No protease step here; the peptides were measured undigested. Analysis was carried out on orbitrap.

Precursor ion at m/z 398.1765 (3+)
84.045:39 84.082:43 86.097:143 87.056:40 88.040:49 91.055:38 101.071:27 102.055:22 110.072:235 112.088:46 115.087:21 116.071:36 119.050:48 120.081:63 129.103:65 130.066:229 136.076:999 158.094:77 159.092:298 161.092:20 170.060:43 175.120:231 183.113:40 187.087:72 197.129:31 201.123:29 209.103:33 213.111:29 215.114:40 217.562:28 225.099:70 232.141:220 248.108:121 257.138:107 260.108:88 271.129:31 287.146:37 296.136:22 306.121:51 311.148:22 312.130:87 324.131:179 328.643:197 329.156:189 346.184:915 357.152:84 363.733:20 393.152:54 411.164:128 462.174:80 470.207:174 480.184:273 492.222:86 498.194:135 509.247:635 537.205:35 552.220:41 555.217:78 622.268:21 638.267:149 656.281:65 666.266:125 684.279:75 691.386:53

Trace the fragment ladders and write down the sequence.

Precursor (3+) at m/z 398.1765: neutral mass 1191.508 Da.

For the y series, read from the C-terminus and start from water plus a proton (19.018):
y1 175.120: +156.102 = R
y2 232.141: +57.021 = G
y3 346.184: +114.043 = N
y4 509.247: +163.063 = Y
Step from the final y ion to the whole peptide (MH+): 683.27 = an unassigned stretch

We read the b series from the N-terminus, starting from a proton (1.007):
b? 324.131: +323.124 = a gap, perhaps H + W
b? 411.164: +87.033 = S
b? 498.194: +87.030 = S
b? 684.279: +186.085 = W

So far the sequence reads [323.124 Da]SSWYNGR, with masses in place of the unread parts.

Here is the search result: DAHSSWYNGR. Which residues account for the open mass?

DAH weighs 323.123, for the gap of 323.124.
Whole peptide: calculated 1191.506 Da, measured 1191.508.

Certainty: confident
Peak identities: y1 +R = 175.12, y2 +G = 232.14, y3 +N = 346.18, y4 +Y = 509.25, b3 +DAH = 324.13, b4 +S = 411.16, b5 +S = 498.19, b6 +W = 684.28, y1-NH3 = 158.09, y2-NH3 = 215.11, y3-NH3 = 329.16, y4-NH3 = 492.22, b3-H2O = 306.12, b4-H2O = 393.15, b5-H2O = 480.18, b6-H2O = 666.27, a1 = 88.04, a3 = 296.14, a6 = 656.28, int AH = 209.10, int HS = 225.10, int HSS = 312.13, imm N = 87.06, imm H = 110.07, imm R-NH3 = 112.09, imm Y = 136.08, imm W = 159.09